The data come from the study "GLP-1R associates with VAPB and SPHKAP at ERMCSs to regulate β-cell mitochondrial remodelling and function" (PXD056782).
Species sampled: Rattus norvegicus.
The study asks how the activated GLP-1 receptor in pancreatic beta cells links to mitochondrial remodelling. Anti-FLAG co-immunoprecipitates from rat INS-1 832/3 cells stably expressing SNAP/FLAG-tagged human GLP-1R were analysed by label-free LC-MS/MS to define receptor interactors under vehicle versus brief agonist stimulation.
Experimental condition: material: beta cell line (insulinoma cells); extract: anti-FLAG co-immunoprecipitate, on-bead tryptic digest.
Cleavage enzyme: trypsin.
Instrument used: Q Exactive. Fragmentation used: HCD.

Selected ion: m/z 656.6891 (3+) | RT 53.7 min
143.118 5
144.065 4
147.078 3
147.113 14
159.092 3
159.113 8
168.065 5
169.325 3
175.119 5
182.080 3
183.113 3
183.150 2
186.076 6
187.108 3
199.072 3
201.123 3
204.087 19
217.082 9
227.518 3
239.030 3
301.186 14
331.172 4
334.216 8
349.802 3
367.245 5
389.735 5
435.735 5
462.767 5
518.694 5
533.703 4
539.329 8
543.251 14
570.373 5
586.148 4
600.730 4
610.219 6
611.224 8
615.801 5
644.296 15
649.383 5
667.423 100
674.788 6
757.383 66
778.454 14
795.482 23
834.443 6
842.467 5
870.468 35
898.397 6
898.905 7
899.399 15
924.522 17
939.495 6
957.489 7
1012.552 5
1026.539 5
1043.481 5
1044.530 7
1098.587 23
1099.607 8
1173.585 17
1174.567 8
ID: SSRPDTLLSSEQPLRPGK
Match confidence: almost certain, 99%
Mods: none
Monoisotopic mass: 1967.0436 Da
Share of listed intensity explained: 71%
Bonds covered: 12 of 17
Order taken from the database: S1-R3, P4-D5, L14-R15, P16-G17
What each peak is:
- y1, 147.113
- y3, 301.186
- y5, 570.373
- y6, 667.423
- y6²⁺, 334.216
- y7, 795.482
- y8, 924.522
- y8²⁺, 462.767
- y10, 1098.587
- b3, 331.172
- b5, 543.251
- b6, 644.296
- b7, 757.383
- b8, 870.468
- b8²⁺, 435.735
- b9, 957.489
- b10, 1044.530
- b11, 1173.585
- b15²⁺, 834.443
- y2-NH3, 187.108
- y7-NH3, 778.454
- y7-NH3²⁺, 389.735
- b9-H2O, 939.495
- a2, 147.078
- a8, 842.467
- int. LS-H2O, 183.113
- int. DT-H2O, 199.072
- int. LS, 201.123
- int. DT, 217.082
- int. PLR, 367.245